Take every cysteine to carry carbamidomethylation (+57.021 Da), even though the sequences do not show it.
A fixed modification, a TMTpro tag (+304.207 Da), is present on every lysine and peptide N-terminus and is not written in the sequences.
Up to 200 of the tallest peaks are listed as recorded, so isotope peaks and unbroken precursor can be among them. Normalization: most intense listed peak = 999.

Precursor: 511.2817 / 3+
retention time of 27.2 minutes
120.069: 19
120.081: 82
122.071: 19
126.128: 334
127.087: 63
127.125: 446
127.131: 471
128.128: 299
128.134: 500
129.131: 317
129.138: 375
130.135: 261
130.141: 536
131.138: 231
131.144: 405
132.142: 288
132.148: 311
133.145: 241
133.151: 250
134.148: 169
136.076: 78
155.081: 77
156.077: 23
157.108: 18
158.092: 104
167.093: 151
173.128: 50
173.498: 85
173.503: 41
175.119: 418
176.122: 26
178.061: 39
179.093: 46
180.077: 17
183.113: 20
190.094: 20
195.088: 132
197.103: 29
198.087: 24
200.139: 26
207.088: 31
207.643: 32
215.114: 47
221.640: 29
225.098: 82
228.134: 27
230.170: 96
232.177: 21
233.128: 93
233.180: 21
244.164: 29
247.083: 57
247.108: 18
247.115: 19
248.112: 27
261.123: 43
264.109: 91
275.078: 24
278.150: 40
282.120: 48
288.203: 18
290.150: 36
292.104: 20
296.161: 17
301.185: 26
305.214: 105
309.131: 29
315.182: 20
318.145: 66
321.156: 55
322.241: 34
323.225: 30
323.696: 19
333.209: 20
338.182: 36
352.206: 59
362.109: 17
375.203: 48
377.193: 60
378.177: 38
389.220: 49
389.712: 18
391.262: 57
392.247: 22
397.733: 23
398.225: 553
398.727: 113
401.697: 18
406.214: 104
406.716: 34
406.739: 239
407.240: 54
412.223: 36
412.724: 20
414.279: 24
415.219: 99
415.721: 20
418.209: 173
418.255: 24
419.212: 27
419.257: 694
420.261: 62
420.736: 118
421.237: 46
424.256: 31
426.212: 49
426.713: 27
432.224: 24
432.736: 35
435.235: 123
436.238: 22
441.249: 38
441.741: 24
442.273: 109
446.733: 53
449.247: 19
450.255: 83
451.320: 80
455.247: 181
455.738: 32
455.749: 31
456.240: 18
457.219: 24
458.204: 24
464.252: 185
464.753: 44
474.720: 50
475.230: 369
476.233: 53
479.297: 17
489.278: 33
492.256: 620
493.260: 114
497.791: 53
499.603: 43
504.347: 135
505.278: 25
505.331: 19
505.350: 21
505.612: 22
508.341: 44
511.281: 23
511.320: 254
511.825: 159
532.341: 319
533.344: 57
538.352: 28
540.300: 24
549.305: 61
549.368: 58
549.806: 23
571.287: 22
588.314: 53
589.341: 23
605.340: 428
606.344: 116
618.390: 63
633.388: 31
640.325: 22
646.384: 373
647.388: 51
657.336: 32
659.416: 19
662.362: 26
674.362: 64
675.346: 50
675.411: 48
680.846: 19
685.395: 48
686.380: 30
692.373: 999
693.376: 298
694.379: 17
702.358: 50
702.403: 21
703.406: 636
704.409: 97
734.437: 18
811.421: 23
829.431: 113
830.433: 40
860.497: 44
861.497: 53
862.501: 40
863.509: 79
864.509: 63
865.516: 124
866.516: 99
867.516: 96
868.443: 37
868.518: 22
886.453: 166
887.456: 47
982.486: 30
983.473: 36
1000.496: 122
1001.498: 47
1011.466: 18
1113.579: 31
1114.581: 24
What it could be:
- NLNGHSIGPYR, 0.99
Modifications: only the fixed ones | Monoisotopic mass: 1530.8228 Da | Precursor mass error: +0.3 ppm | Cleavages seen: 10 of 10 | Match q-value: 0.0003 | Residues whose order the peaks leave open: none
Marked peaks: 175.12 -> y1 +R, 338.18 -> y2 +Y, 435.24 -> y3 +P, 492.26 -> y4 +G, 605.34 -> y5 +I, 692.37 -> y6 +S, 829.43 -> y7 +H, 415.22 -> y7^2, 886.45 -> y8 +G, 1000.50 -> y9 +N, 1113.58 -> y10 +L, 419.26 -> b1 +N, 532.34 -> b2 +L, 646.38 -> b3 +N, 703.41 -> b4 +G, 420.74 -> b5^2 +H, 464.25 -> b6^2 +S, 549.31 -> b8^2 +IG, 157.11 -> y1-H2O, 158.09 -> y1-NH3, 321.16 -> y2-NH3, 418.21 -> y3-NH3, 475.23 -> y4-NH3, 588.31 -> y5-NH3, 674.36 -> y6-H2O, 675.35 -> y6-NH3, 811.42 -> y7-H2O, 406.21 -> y7-H2O^2, 868.44 -> y8-H2O, 982.49 -> y9-H2O, 983.47 -> y9-NH3, 685.40 -> b4-H2O, 686.38 -> b4-NH3, 412.22 -> b5-NH3^2, 455.25 -> b6-H2O^2, 455.74 -> b6-NH3^2, 540.30 -> b8-H2O^2, 391.26 -> a1, 504.35 -> a2, 618.39 -> a3, 675.41 -> a4, 505.28 -> prec-H2O^3, 511.28 -> prec^3, 127.09 -> int GP-CO, 155.08 -> int GP, 167.09 -> int GH-CO, 195.09 -> int GH, 197.10 -> int HS-CO, 200.14 -> int LN-CO, 207.09 -> int HS-H2O, 225.10 -> int HS, 228.13 -> int LN, 233.13 -> int PY-CO, 261.12 -> int PY, 264.11 -> int GHS-H2O, 282.12 -> int GHS, 309.13 -> int NGH, 318.15 -> int GPY, 136.08 -> imm(Y), 305.21 -> tag ion, 126.13 -> tag reporter, 127.13 -> tag reporter, 127.13 -> tag reporter, 128.13 -> tag reporter, 128.13 -> tag reporter, 129.13 -> tag reporter, 129.14 -> tag reporter, 130.14 -> tag reporter, 130.14 -> tag reporter, 131.14 -> tag reporter, 131.14 -> tag reporter, 132.14 -> tag reporter, 132.15 -> tag reporter, 133.15 -> tag reporter, 133.15 -> tag reporter, 134.15 -> tag reporter, 176.12 -> y1+i, 406.72 -> y7-H2O^2+i, 412.72 -> b5-NH3^2+i, 415.72 -> y7^2+i, 419.21 -> y3-NH3+i, 420.26 -> b1+i, 421.24 -> b5^2+i, 436.24 -> y3+i, 455.75 -> b6-H2O^2+i, 456.24 -> b6-NH3^2+i, 464.75 -> b6^2+i, 476.23 -> y4-NH3+i, 493.26 -> y4+i, 505.35 -> a2+i, 505.61 -> prec-H2O^3+i, 533.34 -> b2+i, 549.81 -> b8^2+i, 606.34 -> y5+i, 647.39 -> b3+i, 693.38 -> y6+i, 694.38 -> y6+2i, 704.41 -> b4+i, 830.43 -> y7+i, 887.46 -> y8+i, 1001.50 -> y9+i, 1114.58 -> y10+i

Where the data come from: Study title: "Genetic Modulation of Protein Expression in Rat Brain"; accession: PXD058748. The origin of the sample is Rattus norvegicus. Sample conditions: material: whole brain. The digestion used trypsin. Acquired on Orbitrap Fusion with HCD.